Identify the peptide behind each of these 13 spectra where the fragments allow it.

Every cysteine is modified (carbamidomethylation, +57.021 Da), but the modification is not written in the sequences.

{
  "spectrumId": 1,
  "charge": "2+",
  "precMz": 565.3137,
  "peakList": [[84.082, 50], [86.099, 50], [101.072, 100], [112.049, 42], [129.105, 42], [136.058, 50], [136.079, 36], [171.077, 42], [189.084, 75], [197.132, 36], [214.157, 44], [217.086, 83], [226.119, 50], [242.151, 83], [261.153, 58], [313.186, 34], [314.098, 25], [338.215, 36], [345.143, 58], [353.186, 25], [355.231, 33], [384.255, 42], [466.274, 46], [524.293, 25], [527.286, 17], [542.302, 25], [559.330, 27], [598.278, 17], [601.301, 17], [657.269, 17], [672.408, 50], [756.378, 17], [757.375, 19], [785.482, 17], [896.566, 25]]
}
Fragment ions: 261.153 -> y(2) +NK, 559.330 -> y(5) +QAV, 672.408 -> y(6) +I, 785.482 -> y(7) +L, 217.086 -> b(2) +SE, 345.143 -> b(3) +Q, 129.105 -> y(1)-H2O, 542.302 -> y(5)-NH3, 189.084 -> a(2), 84.082 -> immonium K-NH3, 86.099 -> immonium L/I, 101.072 -> immonium Q
First choice: SEQLIQAVNK
Est. probability: 90%
Other contenders: none in contention
Modified residues: none; Intensity explained: 45%; Species: Bacillus subtilis

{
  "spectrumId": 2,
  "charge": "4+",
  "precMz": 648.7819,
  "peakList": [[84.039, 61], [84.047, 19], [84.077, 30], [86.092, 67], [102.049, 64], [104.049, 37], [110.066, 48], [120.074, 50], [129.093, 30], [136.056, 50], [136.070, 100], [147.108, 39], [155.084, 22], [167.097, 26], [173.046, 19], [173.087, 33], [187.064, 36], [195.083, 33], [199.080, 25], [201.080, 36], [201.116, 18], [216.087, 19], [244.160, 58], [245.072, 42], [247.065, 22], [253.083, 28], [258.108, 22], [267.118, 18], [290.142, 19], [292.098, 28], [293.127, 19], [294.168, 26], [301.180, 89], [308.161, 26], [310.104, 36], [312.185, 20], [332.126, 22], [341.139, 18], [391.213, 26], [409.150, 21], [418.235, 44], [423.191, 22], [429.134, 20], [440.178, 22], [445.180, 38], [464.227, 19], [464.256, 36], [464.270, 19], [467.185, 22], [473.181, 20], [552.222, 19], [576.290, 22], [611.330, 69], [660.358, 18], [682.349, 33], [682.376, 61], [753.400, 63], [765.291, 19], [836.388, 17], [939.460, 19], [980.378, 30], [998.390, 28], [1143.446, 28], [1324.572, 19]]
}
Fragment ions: 464.256 -> y(4), 611.330 -> y(5) +F, 682.349 -> y(6) +A, 753.400 -> y(7) +A, 939.460 -> y(9) +GE, 332.126 -> b(3) +EAM, 998.390 -> b(9), 980.378 -> b(9)-H2O, 1143.446 -> b(10)-H2O
First choice: EAMDEIGHDYYEAEGEAAFYGPK
Est. probability: 90%
Other contenders: none in contention
Modified residues: none; Intensity explained: 16%; Species: Bacillus subtilis

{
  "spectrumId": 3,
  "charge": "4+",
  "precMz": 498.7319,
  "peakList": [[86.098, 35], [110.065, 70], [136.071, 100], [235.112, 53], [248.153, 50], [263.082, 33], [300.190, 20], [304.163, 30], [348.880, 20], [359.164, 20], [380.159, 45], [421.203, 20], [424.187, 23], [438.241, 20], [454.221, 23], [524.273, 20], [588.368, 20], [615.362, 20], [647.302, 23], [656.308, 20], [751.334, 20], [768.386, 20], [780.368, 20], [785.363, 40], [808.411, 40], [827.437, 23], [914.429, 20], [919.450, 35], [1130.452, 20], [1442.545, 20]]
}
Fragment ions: 304.163 -> y(2) +ER, 656.308 -> y(5) +TNH, 785.363 -> y(6) +E, 1130.452 -> y(9) +SEE, 424.187 -> y(3)-NH3, 86.098 -> immonium L/I
First choice: YISRDQVSEEETNHER
Est. probability: 90%
Other contenders: none in contention
Modified residues: none; Intensity explained: 18%; Species: Bacillus subtilis

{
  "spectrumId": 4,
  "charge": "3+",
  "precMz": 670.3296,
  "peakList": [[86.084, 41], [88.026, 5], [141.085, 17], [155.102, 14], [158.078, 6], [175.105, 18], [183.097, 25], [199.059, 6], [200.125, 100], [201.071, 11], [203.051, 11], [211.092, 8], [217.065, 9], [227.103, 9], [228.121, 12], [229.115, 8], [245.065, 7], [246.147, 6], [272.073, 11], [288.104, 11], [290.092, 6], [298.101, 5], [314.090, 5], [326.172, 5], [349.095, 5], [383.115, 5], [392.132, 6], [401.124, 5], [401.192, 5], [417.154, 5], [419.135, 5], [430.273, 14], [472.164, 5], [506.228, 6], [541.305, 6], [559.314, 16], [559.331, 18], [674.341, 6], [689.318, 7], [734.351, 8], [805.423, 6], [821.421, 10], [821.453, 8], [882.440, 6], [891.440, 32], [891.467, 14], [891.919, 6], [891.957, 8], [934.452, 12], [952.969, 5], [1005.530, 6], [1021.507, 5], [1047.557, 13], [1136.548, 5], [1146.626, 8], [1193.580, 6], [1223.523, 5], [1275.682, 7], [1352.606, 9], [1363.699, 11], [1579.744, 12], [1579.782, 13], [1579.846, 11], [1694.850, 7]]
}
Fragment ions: 430.273 -> y(4), 559.314 -> y(5) +E, 674.341 -> y(6) +D, 821.421 -> y(7) +F, 1363.699 -> y(12), 1579.782 -> y(14) +SE, 541.305 -> y(5)-H2O
First choice: NISDSEAEVSRFDEAIAR
Est. probability: 90%
Other contenders: none in contention
Modified residues: none; Intensity explained: 11%; Species: Bacillus subtilis

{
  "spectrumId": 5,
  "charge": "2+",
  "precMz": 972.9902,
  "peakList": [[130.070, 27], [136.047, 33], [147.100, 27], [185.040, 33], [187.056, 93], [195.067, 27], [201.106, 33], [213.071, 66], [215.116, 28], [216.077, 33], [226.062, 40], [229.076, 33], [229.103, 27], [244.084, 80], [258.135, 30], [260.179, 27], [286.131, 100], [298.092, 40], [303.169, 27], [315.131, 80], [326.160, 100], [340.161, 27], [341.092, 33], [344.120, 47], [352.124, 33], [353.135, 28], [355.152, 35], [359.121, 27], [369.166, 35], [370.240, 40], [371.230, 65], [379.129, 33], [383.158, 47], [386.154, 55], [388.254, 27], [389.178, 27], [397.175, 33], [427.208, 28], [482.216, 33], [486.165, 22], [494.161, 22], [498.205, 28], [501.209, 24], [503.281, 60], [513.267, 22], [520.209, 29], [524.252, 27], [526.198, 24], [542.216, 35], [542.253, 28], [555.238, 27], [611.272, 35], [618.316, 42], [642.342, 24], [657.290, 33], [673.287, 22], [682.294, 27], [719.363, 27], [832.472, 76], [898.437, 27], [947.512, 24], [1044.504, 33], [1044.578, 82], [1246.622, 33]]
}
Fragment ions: 388.254 -> y(3) +QLK, 503.281 -> y(4) +D, 618.316 -> y(5) +D, 719.363 -> y(6) +T, 1044.504 -> y(9) +PDL, 1246.622 -> y(11) +AM, 371.230 -> y(3)-NH3, 482.216 -> b(5)-NH3, 611.272 -> b(6)-NH3, 682.294 -> b(7)-NH3
First choice: GEVVNEAAMPDLTDDQLK
Est. probability: 90%
Other contenders: none in contention
Modified residues: none; Intensity explained: 15%; Species: Bacillus subtilis

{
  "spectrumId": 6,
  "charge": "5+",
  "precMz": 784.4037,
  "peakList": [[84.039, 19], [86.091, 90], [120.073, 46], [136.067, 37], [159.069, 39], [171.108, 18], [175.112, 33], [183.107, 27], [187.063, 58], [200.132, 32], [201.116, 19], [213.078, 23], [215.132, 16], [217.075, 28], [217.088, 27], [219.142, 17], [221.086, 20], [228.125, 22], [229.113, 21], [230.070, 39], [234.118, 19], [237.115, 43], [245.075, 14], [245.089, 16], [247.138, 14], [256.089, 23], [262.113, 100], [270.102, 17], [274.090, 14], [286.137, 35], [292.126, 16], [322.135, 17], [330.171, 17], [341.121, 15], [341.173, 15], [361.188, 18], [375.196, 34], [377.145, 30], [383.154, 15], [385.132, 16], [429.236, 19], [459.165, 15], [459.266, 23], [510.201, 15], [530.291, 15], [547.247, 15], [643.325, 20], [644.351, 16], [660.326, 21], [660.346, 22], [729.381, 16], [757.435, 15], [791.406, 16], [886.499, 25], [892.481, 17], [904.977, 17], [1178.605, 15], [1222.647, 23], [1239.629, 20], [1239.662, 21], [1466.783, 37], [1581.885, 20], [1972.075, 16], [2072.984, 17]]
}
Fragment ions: 1239.629 -> y(11), 1466.783 -> y(13) +NL, 791.406 -> y(14)²⁺ +D, 904.977 -> y(17)²⁺ +GAV, 2072.984 -> y(19) +TY, 286.137 -> b(3) +DAV, 547.247 -> b(5) +FN, 660.326 -> b(6) +I, 892.481 -> y(7)-NH3
First choice: DAVFNIISEVITGDNASVTYGAVDNLSSGVTTYVNRR
Est. probability: 60%
Other contenders: none in contention

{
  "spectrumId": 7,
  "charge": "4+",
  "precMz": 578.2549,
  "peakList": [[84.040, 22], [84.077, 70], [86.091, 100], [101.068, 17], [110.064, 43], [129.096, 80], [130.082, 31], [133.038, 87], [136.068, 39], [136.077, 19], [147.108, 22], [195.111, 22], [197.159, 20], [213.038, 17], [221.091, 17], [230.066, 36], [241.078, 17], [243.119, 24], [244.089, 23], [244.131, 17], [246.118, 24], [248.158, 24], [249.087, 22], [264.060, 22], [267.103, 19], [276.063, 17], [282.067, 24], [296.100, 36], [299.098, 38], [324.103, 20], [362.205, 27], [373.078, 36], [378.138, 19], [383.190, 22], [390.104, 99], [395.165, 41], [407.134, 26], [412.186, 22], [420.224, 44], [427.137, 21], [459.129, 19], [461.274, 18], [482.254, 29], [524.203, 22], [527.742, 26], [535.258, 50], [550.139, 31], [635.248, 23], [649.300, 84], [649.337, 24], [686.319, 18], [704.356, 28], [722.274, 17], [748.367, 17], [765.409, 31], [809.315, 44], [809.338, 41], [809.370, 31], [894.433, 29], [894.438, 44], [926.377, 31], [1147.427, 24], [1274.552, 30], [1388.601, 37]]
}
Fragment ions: 420.224 -> y(3) +CIK, 535.258 -> y(4) +D, 649.300 -> y(5) +N, 809.338 -> y(6) +C, 894.433 -> b(7), 527.742 -> b(8)²⁺ +C, 1274.552 -> b(10) +YG, 1388.601 -> b(11) +N, 482.254 -> b(4)-H2O, 748.367 -> b(6)-NH3, 136.077 -> immonium Y
First choice: KIEEQHECYGNICNDCIK
Est. probability: 90%
Other contenders: none in contention
Modified residues: only the fixed ones; Intensity explained: 20%; Species: Bacillus subtilis

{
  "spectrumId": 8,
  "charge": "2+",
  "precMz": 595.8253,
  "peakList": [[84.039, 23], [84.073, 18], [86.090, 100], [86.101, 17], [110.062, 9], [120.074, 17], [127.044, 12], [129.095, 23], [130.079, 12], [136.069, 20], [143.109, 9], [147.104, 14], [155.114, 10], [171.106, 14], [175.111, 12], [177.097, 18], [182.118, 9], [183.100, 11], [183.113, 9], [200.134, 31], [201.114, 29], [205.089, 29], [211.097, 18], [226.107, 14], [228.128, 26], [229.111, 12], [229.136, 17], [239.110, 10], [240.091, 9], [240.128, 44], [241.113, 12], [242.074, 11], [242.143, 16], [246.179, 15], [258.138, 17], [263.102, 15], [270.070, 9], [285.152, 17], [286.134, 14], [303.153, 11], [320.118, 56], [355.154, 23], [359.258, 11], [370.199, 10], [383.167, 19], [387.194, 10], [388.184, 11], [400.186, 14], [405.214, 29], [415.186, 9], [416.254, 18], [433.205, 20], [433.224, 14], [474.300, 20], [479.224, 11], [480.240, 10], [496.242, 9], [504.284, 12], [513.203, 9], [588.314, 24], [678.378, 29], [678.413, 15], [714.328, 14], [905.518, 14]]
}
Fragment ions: 246.179 -> y(2) +VK, 359.258 -> y(3) +L, 474.300 -> y(4) +D, 678.378 -> y(6) +GF, 285.152 -> b(3) +NGI, 400.186 -> b(4) +D, 496.242 -> b(5)-NH3
First choice: NGIDIGFDLVK
Est. probability: 90%
Other contenders: none in contention
Modified residues: none; Intensity explained: 10%; Species: Bacillus subtilis

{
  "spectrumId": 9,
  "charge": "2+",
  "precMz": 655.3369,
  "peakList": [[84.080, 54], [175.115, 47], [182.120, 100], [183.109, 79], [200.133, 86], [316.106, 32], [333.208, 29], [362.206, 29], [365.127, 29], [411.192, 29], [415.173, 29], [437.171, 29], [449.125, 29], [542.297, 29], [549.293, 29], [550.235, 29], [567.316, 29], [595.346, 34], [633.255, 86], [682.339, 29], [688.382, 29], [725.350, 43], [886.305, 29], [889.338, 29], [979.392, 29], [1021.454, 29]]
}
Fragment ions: 333.208 -> y(3) +VSK, 567.316 -> y(5) +YA, 682.339 -> y(6) +D, 549.293 -> y(5)-H2O, 725.350 -> b(7)-H2O, 84.080 -> immonium K-NH3
First choice: QVVTAEDYAVSK
Est. probability: 90%
Other contenders: none in contention
Modified residues: none; Intensity explained: 20%; Species: Bacillus subtilis

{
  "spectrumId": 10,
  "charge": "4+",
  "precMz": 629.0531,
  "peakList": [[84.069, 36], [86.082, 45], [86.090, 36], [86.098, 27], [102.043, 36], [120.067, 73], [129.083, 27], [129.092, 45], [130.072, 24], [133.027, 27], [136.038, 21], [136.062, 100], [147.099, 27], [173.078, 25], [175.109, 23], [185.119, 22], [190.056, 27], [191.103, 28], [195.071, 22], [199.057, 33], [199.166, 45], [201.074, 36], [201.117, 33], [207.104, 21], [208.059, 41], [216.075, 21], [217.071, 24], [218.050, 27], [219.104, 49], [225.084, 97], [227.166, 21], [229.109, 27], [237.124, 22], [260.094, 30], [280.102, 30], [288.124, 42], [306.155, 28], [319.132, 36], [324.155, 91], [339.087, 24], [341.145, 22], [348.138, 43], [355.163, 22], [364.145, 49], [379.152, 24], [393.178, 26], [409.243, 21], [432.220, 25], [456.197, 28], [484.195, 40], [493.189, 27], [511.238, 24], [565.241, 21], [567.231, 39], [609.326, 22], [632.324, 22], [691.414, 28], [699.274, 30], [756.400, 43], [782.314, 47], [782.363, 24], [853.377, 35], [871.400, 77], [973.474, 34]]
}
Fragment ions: 409.243 -> y(3) +YVK, 609.326 -> y(5) +AE, 756.400 -> y(6) +F, 484.195 -> b(4), 699.274 -> b(6) +TN, 306.155 -> b(3)-H2O, 567.231 -> b(5)-H2O, 341.145 -> b(6)-H2O²⁺, 782.314 -> b(7)-H2O, 853.377 -> b(8)-H2O, 86.098 -> immonium L/I
First choice: SHVCTNTAIIGVDTAGCFAEYVK
Est. probability: 60%
Other contenders: none in contention

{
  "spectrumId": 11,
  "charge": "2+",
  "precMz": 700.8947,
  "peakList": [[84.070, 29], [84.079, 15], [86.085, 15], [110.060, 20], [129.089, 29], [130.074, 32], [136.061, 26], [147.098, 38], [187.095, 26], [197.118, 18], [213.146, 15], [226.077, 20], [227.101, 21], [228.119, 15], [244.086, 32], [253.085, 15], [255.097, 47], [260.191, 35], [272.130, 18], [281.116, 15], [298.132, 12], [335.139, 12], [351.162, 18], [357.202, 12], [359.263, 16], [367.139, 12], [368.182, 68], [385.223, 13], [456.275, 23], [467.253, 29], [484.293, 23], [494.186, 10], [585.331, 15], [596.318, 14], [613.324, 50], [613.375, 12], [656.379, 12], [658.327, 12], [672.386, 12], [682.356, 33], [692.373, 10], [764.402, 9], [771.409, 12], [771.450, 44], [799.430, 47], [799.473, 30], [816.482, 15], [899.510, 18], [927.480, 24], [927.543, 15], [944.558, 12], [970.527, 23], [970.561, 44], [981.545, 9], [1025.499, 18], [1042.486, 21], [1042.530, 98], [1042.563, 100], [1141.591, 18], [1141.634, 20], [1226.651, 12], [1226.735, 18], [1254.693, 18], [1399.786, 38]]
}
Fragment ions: 359.263 -> y(3) +VLK, 272.130 -> b(2) +DR, 385.223 -> b(3) +L, 484.293 -> b(4) +V, 613.324 -> b(5) +E, 799.430 -> b(7) +SV, 927.480 -> b(8) +Q, 1042.530 -> b(9) +D, 1141.591 -> b(10) +V, 1254.693 -> b(11) +L, 456.275 -> y(4)-H2O, 585.331 -> y(5)-NH3, 771.409 -> y(7)-NH3, 467.253 -> b(4)-NH3, 682.356 -> b(6)-H2O, 1025.499 -> b(9)-NH3, 692.373 -> prec-NH3²⁺
First choice: DRLVESVQDVLK
Est. probability: 99%
Other contenders: none in contention
Modified residues: none; Intensity explained: 30%; Species: Bacillus subtilis

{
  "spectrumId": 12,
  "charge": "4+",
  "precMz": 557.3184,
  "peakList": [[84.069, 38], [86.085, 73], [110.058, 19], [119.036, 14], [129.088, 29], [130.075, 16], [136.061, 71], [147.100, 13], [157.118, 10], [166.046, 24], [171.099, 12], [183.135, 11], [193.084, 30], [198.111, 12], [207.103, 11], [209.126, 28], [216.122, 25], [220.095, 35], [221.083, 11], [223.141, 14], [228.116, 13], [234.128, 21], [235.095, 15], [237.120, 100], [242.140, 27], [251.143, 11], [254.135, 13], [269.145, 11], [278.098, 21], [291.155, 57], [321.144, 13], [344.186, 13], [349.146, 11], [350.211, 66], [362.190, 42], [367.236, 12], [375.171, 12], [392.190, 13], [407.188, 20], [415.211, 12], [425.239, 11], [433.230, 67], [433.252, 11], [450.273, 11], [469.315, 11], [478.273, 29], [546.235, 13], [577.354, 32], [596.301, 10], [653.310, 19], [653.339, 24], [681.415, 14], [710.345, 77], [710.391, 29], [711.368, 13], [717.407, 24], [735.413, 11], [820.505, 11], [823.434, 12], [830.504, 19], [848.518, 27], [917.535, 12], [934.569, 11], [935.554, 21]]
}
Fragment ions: 596.301 -> y(6), 710.345 -> y(8) +GG, 823.434 -> y(9) +L, 478.273 -> b(4), 577.354 -> b(5) +V, 735.413 -> b(7) +GT, 344.186 -> y(4)-H2O, 717.407 -> b(7)-H2O, 830.504 -> b(8)-H2O, 917.535 -> b(9)-H2O
First choice: VHIQVGTLSKAIGVLGGYAAGSK
Est. probability: 90%
Other contenders: none in contention
Modified residues: none; Intensity explained: 16%; Species: Bacillus subtilis

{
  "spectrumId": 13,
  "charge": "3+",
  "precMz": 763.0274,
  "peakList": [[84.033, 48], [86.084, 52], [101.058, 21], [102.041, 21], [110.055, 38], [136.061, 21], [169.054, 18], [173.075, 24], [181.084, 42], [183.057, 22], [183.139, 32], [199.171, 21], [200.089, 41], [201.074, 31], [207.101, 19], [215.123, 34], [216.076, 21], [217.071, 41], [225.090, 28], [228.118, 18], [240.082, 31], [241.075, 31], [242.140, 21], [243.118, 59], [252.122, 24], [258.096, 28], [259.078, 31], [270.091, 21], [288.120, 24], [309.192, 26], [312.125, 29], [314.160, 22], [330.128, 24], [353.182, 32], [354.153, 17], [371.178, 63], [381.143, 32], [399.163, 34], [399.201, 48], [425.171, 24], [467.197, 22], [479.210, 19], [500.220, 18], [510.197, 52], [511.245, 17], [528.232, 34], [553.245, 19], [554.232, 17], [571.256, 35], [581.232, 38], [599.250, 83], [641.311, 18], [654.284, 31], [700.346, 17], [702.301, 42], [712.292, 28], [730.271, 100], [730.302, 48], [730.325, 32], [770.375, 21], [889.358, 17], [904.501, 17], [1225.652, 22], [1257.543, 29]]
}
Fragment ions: 312.125 -> b(3) +HSS, 399.163 -> b(4) +S, 200.089 -> b(4)²⁺, 599.250 -> b(6) +EA, 730.271 -> b(7) +M, 500.220 -> b(10)²⁺ +PTA, 288.120 -> y(3)-NH3, 510.197 -> b(5)-H2O, 581.232 -> b(6)-H2O, 528.232 -> int(PTAEE)
First choice: HSSSEAMPTAEEIEQLIEAQS
Est. probability: 90%
Other contenders: none in contention
Modified residues: none; Intensity explained: 23%; Species: Bacillus subtilis

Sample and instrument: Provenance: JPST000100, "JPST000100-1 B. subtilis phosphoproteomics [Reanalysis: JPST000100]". The sample comes from Bacillus subtilis. Enzyme: trypsin. These spectra were measured on TripleTOF 5600.